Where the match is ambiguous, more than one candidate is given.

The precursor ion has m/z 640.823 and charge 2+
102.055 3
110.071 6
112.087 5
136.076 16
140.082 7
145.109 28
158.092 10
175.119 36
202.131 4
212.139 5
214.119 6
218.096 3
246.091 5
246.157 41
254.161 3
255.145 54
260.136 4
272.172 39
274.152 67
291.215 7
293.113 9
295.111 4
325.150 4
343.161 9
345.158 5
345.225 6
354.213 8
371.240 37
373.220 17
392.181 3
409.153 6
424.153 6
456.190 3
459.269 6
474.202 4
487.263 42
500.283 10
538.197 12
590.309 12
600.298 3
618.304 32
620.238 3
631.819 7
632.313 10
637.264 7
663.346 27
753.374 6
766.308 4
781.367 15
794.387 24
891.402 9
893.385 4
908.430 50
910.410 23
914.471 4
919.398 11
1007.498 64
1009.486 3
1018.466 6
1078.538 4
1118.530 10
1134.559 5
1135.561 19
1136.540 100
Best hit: [iTRAQ4plex]-EVNMYEVPR
Assignment confidence: 0.99
Competing matches: none in contention
Modifications: an iTRAQ 4-plex tag on the N-terminus
Elemental formula: C53[13C]3H89N14[15N]O17S
Theoretical neutral mass: 1279.6353 Da
Explained intensity: 77%
Observed mass: 1279.631 Da
Stretches of unproven order: none
Interpreted peaks: 274.152 b1; 1007.498 y8; 255.145 y2-NH3; 908.430 y7; 487.263 b3; 246.157 a1; 272.172 y2; 371.240 y3; 175.119 y1; 618.304 b4; 145.109 cleaved tag; 663.346 y5; 794.387 y6; 910.410 b6; 373.220 b2; 136.076 Y immonium; 781.367 b5; 538.197 int. NMYE; 590.309 a4; 158.092 y1-NH3; 500.283 y4; 632.313 precursor-NH3(2+); 293.113 int. YE; 891.402 y7-NH3; 354.213 y3-NH3; 631.819 precursor-H2O(2+); 424.153 int. MYE; 753.374 a5; 459.269 a3; 409.153 int. NMY; 345.225 a2; 214.119 int. VN; 246.091 int. NM; 345.158 int. VNM; 112.087 R-NH3 immonium; 295.111 int. MY; 893.385 b6-NH3; 1009.486 b7; 600.298 b4-H2O; 392.181 int. YEV; 218.096 int. NM-CO; 102.055 E immonium; 254.161 y2-H2O

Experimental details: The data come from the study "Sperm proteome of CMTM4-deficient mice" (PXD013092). The sample was obtained from Mus musculus. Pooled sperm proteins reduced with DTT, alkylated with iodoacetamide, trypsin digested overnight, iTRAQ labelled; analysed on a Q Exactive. Sample details: material: sperm; itraq mix: Cmtm4 knockout and wild type. Protein cleavage by trypsin. Mass spectrometer: Q Exactive.